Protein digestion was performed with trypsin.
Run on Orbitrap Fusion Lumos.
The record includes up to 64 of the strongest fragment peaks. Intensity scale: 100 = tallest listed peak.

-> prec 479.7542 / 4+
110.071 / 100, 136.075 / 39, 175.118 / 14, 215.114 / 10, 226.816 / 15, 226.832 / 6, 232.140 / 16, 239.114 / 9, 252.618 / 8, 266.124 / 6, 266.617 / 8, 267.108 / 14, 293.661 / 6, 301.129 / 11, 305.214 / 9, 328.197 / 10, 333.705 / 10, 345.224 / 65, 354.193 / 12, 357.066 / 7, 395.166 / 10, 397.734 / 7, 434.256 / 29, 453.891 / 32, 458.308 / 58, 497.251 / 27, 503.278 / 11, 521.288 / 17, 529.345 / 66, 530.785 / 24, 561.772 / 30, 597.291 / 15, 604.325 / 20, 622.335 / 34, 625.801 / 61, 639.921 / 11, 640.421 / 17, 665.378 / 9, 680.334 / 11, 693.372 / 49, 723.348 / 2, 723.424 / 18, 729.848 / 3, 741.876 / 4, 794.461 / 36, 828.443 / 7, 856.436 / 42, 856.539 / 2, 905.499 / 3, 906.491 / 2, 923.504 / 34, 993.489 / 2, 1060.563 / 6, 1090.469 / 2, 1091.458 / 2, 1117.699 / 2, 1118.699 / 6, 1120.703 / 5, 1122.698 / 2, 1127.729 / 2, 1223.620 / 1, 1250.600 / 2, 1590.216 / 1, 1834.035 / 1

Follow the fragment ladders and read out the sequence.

Neutral precursor mass: 1914.988 Da, from m/z 479.7542 at charge 4+.

y series, C-terminal end first, starting from the mass of water plus a proton (19.018):
y1 175.118: +156.100 = R
y2 232.140: +57.022 = G
y3 345.224: +113.084 = L/I
y4 458.308: +113.084 = L/I
y5 529.345: +71.037 = A
y7 723.424: +194.079 = tentatively G + H, order unknown
y8 794.461: +71.037 = A
y9 923.504: +129.043 = E
y10 1060.563: +137.059 = H
y11 1223.620: +163.057 = Y
Remainder from the last y ion to MH+: 692.37 = a gap, left open

b series, read from the N-terminus, starting from a proton (1.007):
b1 434.256: +433.249 = E with the terminal +304.21
b2 521.288: +87.032 = S
b3 622.335: +101.047 = T
b4 693.372: +71.037 = A
b5 856.436: +163.064 = Y
b6 993.489: +137.053 = H
b(n) 1250.600: +257.111 = tentatively A + W, or E + Q, order unknown

Joining the ladders at b 1250.600 and y 723.424: 57.02 = G
Joining the ladders at b 1250.600 and y 529.345: 137.06 = H

For the matched peptide, (tmtpro)-ESTAYHEAGHAIIGR, the calculated mass is 1914.987 Da. Caveat: nothing in these steps tells L from I.

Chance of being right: 99%
Fragment ions: 110.071 [imm(H)] | 136.075 [imm(Y)] | 175.118 [y1] | 215.114 [y2-NH3] | 232.140 [y2] | 239.114 [HE-CO internal] | 266.124 [AGH internal] | 267.108 [HE internal] | 301.129 [YH internal] | 305.214 [whole tag] | 328.197 [y3-NH3] | 333.705 [y6²⁺] | 345.224 [y3] | 354.193 [y10³⁺] | 395.166 [HEAG internal] | 397.734 [y8²⁺] | 434.256 [b1] | 458.308 [y4] | 497.251 [b6²⁺] | 503.278 [b2-H2O] | 521.288 [b2] | 529.345 [y5] | 530.785 [y10²⁺] | 561.772 [b7²⁺] | 597.291 [b8²⁺] | 604.325 [b3-H2O] | 622.335 [b3] | 625.801 [b9²⁺] | 665.378 [a4] | 693.372 [b4] | 723.424 [y7] | 729.848 [b11²⁺] | 741.876 [y14²⁺] | 794.461 [y8] | 828.443 [a5] | 856.436 [b5] | 905.499 [y9-H2O] | 923.504 [y9] | 993.489 [b6] | 1060.563 [y10] | 1223.620 [y11] | 1250.600 [b9]